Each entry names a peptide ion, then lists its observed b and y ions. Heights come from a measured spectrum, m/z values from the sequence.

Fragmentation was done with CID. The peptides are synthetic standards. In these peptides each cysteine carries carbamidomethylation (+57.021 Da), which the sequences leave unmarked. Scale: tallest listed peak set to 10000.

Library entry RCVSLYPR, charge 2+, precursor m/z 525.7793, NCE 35
175.119; 974 y_1+ / 252.123; 21 b_4++ / 272.172; 2087 y_2+ / 317.139; 241 b_2+ / 318.179; 27 y_5++
367.713; 15 y_6++ / 390.197; 48 b_6++ / 416.207; 247 b_3+ / 435.235; 575 y_3+ / 438.723; 51 b_7++
447.729; 128 y_7++ / 503.239; 732 b_4+ / 548.319; 464 y_4+ / 616.324; 2314 b_5+ / 635.351; 1589 y_5+
734.420; 3228 y_6+ / 779.387; 10000 b_6+ / 876.440; 1366 b_7+ / 894.450; 4875 y_7+

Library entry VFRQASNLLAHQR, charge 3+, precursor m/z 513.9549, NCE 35
152.092; 4 y_2++ / 175.119; 1676 y_1+ / 202.126; 234 b_3++ / 220.622; 2047 y_3++ / 247.144; 247 b_2+
256.140; 1544 y_4++ / 266.156; 170 b_4++ / 301.674; 136 b_5++ / 303.178; 2549 y_2+ / 312.682; 2236 y_5++
345.190; 248 b_6++ / 369.224; 1232 y_6++ / 402.212; 1736 b_7++ / 403.245; 862 b_3+ / 426.246; 611 y_7++
440.236; 8271 y_3+ / 458.754; 3811 b_8++ / 469.762; 839 y_8++ / 505.281; 3201 y_9++ / 511.274; 331 y_4+
531.304; 388 b_4+ / 550.814; 559 b_10++ / 569.310; 310 y_10++ / 602.341; 1390 b_5+ / 619.344; 2014 b_11++
624.358; 10000 y_5+ / 647.360; 1215 y_11++ / 683.373; 834 b_12++ / 689.373; 1061 b_6+ / 720.895; 1167 y_12++
737.442; 967 y_6+ / 803.416; 4136 b_7+ / 851.485; 451 y_7+ / 916.500; 4001 b_8+ / 938.517; 103 y_8+
1009.554; 10 y_9+ / 1029.584; 765 b_9+ / 1100.621; 770 b_10+ / 1137.612; 4 y_10+

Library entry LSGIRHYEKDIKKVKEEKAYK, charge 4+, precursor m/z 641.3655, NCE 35
201.123; 231 b_2+ / 255.158; 37 y_4++ / 258.145; 86 b_3+ / 299.168; 38 y_7+++ / 310.176; 259 y_2+
319.503; 34 b_8+++ / 319.679; 40 y_5++ / 332.698; 136 b_6++ / 362.201; 42 b_9+++ / 371.229; 43 b_4+
381.213; 518 y_3+ / 384.200; 141 y_6++ / 400.544; 470 b_10+++ / 414.230; 674 b_7++ / 438.238; 37 b_11+++
448.248; 323 y_7++ / 455.282; 403 y_11+++ / 478.751; 1566 b_8++ / 480.937; 156 b_12+++ / 493.624; 525 y_12+++
497.782; 499 y_8++ / 509.308; 425 y_4+ / 523.635; 828 b_13+++ / 527.330; 325 b_5+ / 536.322; 1274 y_13+++
542.799; 2112 b_9++ / 556.658; 2079 b_14+++ / 561.830; 563 y_9++ / 579.337; 1017 y_14+++ / 599.356; 4548 b_15+++
600.312; 3083 b_10++ / 625.877; 1118 y_10++ / 633.691; 756 y_15+++ / 656.854; 498 b_11++ / 664.389; 1737 b_6+
679.377; 325 y_16+++ / 682.419; 2357 y_11++ / 685.385; 1285 b_17+++ / 720.902; 1907 b_12++ / 728.083; 2198 b_18+++
731.411; 1940 y_17+++ / 739.932; 2725 y_12++ / 751.762; 2496 b_19+++ / 767.393; 1583 y_6+ / 769.106; 1005 y_18+++
784.949; 1514 b_13++ / 788.113; 4111 y_19+++ / 803.980; 1487 y_13++ / 806.116; 10000 b_20+++ / 817.124; 5791 y_20+++
827.452; 643 b_7+ / 834.483; 1228 b_14++ / 868.501; 986 y_14++ / 895.488; 745 y_7+ / 898.531; 497 b_15++
950.033; 327 y_15++ / 956.495; 982 b_8+ / 994.557; 556 y_8+ / 1027.573; 323 b_17++ / 1084.590; 209 b_9+
1122.652; 124 y_9+ / 1181.666; 43 y_19++ / 1199.617; 274 b_10+ / 1312.701; 82 b_11+ / 1363.831; 55 y_11+

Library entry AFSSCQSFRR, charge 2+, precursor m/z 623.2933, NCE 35
175.119; 505 y_1+ / 219.113; 2045 b_2+ / 306.145; 1692 b_3+ / 331.220; 607 y_2+ / 347.193; 630 y_5++
393.177; 457 b_4+ / 427.208; 2201 y_6++ / 470.725; 3853 y_7++ / 478.288; 1054 y_3+ / 514.241; 6479 y_8++
536.237; 1177 b_9++ / 553.208; 1722 b_5+ / 565.320; 2585 y_4+ / 587.775; 4268 y_9++ / 681.266; 469 b_6+
693.379; 642 y_5+ / 768.298; 801 b_7+ / 853.410; 1329 y_6+ / 915.367; 594 b_8+ / 940.442; 168 y_7+
1027.474; 909 y_8+ / 1071.468; 10000 b_9+

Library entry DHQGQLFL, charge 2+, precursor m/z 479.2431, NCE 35
132.102; 3 y_1+ / 253.093; 373 b_2+ / 279.170; 3354 y_2+ / 283.620; 13 b_5++ / 340.162; 320 b_6++
381.152; 89 b_3+ / 392.254; 899 y_3+ / 413.696; 10000 b_7++ / 421.730; 444 y_7++ / 438.173; 115 b_4+
520.313; 63 y_4+ / 566.232; 1653 b_5+ / 577.334; 63 y_5+ / 679.316; 5728 b_6+ / 705.393; 352 y_6+
826.384; 5366 b_7+ / 842.452; 26 y_7+

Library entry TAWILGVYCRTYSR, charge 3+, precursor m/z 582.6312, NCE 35
173.092; 200 b_2+ / 175.119; 29 y_1+ / 213.111; 13 y_3++ / 262.151; 36 y_2+ / 341.685; 83 y_5++
359.171; 742 b_3+ / 421.701; 141 y_6++ / 425.214; 69 y_3+ / 472.255; 747 b_4+ / 503.232; 371 y_7++
552.766; 402 y_8++ / 581.277; 3 y_9++ / 610.816; 52 b_10++ / 637.819; 3638 y_10++ / 642.361; 96 b_6+
661.340; 45 b_11++ / 694.361; 3311 y_11++ / 741.429; 117 b_7+ / 742.871; 66 b_12++ / 786.387; 45 b_13++
787.401; 10000 y_12++ / 822.919; 139 y_13++ / 842.394; 13 y_6+ / 904.493; 40 b_8+ / 1005.457; 54 y_7+
1064.523; 10 b_9+

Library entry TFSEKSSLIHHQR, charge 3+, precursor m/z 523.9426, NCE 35
175.119; 259 y_1+ / 249.123; 658 b_2+ / 289.151; 990 y_4++ / 297.150; 27 b_5++ / 303.178; 531 y_2+
336.155; 191 b_3+ / 345.693; 233 y_5++ / 384.182; 75 b_7++ / 402.235; 159 y_6++ / 440.236; 1936 y_3+
465.198; 179 b_4+ / 489.267; 1174 y_8++ / 497.266; 349 b_9++ / 553.315; 1467 y_9++ / 565.796; 514 b_10++
577.295; 1497 y_4+ / 593.293; 90 b_5+ / 617.836; 1114 y_10++ / 634.325; 327 b_11++ / 661.352; 10000 y_11++
680.325; 83 b_6+ / 690.379; 298 y_5+ / 698.354; 292 b_12++ / 734.886; 415 y_12++ / 767.357; 54 b_7+
803.464; 97 y_6+ / 880.441; 330 b_8+ / 890.495; 107 y_7+ / 977.528; 157 y_8+ / 993.525; 440 b_9+
1105.623; 12 y_9+ / 1130.584; 110 b_10+

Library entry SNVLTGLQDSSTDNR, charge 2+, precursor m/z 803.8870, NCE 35
289.162; 1245 y_2+ / 301.151; 2201 b_3+ / 397.667; 220 y_7++ / 404.189; 663 y_3+ / 414.235; 1225 b_4+
461.697; 27 y_8++ / 505.237; 1514 y_4+ / 515.282; 2095 b_5+ / 518.239; 34 y_9++ / 546.749; 60 y_10++
572.304; 610 b_6+ / 592.269; 2451 y_5+ / 597.273; 566 y_11++ / 653.815; 1844 y_12++ / 679.301; 3284 y_6+
685.388; 2439 b_7+ / 703.350; 2402 y_13++ / 760.371; 183 y_14++ / 794.328; 5879 y_7+ / 813.446; 911 b_8+
922.386; 7344 y_8+ / 928.473; 1566 b_9+ / 1015.505; 1410 b_10+ / 1035.470; 2290 y_9+ / 1092.492; 10000 y_10+
1102.537; 726 b_11+ / 1193.539; 8208 y_11+ / 1203.585; 375 b_12+ / 1306.623; 2507 y_12+ / 1318.612; 932 b_13+
1405.692; 132 y_13+ / 1432.655; 340 b_14+

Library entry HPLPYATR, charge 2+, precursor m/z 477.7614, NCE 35
175.119; 228 y_1+ / 223.132; 7 b_4++ / 235.119; 4817 b_2+ / 255.637; 11 y_4++ / 276.167; 77 y_2+
304.164; 1492 y_5++ / 340.182; 21 b_6++ / 347.204; 105 y_3+ / 348.203; 1098 b_3+ / 360.706; 180 y_6++
390.706; 10 b_7++ / 409.232; 7583 y_7++ / 445.256; 93 b_4+ / 510.267; 140 y_4+ / 607.320; 10000 y_5+
608.319; 3481 b_5+ / 679.356; 109 b_6+ / 720.404; 5972 y_6+ / 780.404; 175 b_7+ / 817.457; 6685 y_7+

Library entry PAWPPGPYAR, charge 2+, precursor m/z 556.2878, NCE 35
169.097; 332 b_2+ / 175.119; 48 y_1+ / 246.156; 20 y_2+ / 282.150; 35 y_5++ / 330.677; 247 y_6++
355.176; 3938 b_3+ / 379.203; 2170 y_7++ / 409.219; 25 y_3+ / 452.229; 751 b_4+ / 472.243; 4102 y_8++
506.272; 78 y_4+ / 507.761; 61 y_9++ / 549.282; 92 b_5+ / 563.294; 117 y_5+ / 606.303; 40 b_6+
660.346; 1569 y_6+ / 757.399; 10000 y_7+ / 866.420; 27 b_8+ / 937.457; 112 b_9+ / 943.478; 745 y_8+
1014.516; 151 y_9+

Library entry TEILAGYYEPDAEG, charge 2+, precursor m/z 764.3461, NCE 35
231.098; 272 b_2+ / 276.119; 91 y_3+ / 344.182; 1028 b_3+ / 391.146; 81 y_4+ / 457.266; 813 b_4+
488.199; 7378 y_5+ / 528.303; 2102 b_5+ / 585.324; 1781 b_6+ / 617.241; 6348 y_6+ / 748.388; 6719 b_7+
780.305; 4929 y_7+ / 911.451; 9238 b_8+ / 943.368; 2385 y_8+ / 1000.389; 4055 y_9+ / 1040.494; 10000 b_9+
1071.427; 2360 y_10+ / 1137.546; 127 b_10+ / 1184.511; 1086 y_11+ / 1252.573; 345 b_11+ / 1297.595; 548 y_12+
1323.610; 1649 b_12+

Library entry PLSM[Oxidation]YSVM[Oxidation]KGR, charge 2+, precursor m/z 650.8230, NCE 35
211.144; 557 b_2+ / 232.140; 918 y_2+ / 298.176; 974 b_3+ / 347.189; 63 y_6++ / 360.235; 952 y_3+
445.212; 881 b_4+ / 502.239; 937 y_8++ / 507.271; 1570 y_4+ / 535.256; 340 b_9++ / 545.755; 10000 y_9++
563.767; 403 b_10++ / 602.297; 3501 y_10++ / 606.339; 1877 y_5+ / 608.275; 1293 b_5+ / 693.371; 3118 y_6+
695.307; 363 b_6+ / 794.375; 308 b_7+ / 856.435; 2822 y_7+ / 941.411; 337 b_8+ / 1003.470; 882 y_8+
1069.506; 552 b_9+ / 1090.502; 2383 y_9+ / 1126.527; 609 b_10+ / 1203.586; 193 y_10+

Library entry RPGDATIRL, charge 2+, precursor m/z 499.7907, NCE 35
249.127; 36 b_5++ / 254.161; 829 b_2+ / 287.190; 50 y_5++ / 288.203; 238 y_2+ / 311.183; 163 b_3+
356.193; 120 b_7++ / 373.214; 4 y_7++ / 401.287; 246 y_3+ / 421.740; 1346 y_8++ / 426.210; 10000 b_4+
434.243; 7646 b_8++ / 497.247; 4 b_5+ / 502.335; 44 y_4+ / 573.372; 9067 y_5+ / 598.294; 777 b_6+
688.399; 147 y_6+ / 711.378; 1361 b_7+ / 745.420; 782 y_7+ / 842.473; 2393 y_8+ / 867.480; 56 b_8+